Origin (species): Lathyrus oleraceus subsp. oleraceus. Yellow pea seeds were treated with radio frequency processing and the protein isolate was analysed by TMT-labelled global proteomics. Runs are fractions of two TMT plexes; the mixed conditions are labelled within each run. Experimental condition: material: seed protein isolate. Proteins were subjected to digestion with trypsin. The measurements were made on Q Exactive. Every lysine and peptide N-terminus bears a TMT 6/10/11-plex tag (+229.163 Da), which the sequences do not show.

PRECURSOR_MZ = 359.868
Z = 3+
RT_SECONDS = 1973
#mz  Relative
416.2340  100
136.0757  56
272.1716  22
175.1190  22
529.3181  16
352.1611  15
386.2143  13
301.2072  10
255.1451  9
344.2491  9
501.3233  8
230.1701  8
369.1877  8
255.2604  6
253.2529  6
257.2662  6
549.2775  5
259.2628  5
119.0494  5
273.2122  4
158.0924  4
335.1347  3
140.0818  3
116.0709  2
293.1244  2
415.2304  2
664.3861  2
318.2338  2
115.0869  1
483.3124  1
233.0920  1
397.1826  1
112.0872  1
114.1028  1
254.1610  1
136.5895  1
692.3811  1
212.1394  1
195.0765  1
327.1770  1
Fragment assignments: [(175.12, "y1"), (272.17, "y2"), (136.59, "y2++"), (386.21, "y3"), (549.28, "y4"), (301.21, "b1"), (416.23, "b2"), (529.32, "b3"), (692.38, "b4"), (158.09, "y1-NH3"), (254.16, "y2-H2O"), (255.15, "y2-NH3"), (369.19, "y3-NH3"), (273.21, "a1"), (501.32, "a3"), (664.39, "a4"), (112.09, "Imm-R-NH3"), (136.08, "Imm-Y"), (230.17, "intact tag")]
Top hit: ADLYNPR, 0.99
Modifications: only the fixed ones
Theoretical neutral mass: 1076.5817 Da
Share of listed intensity explained: 80%
Cleavages seen: 6 of 6
Order not fixed by the main ion series: none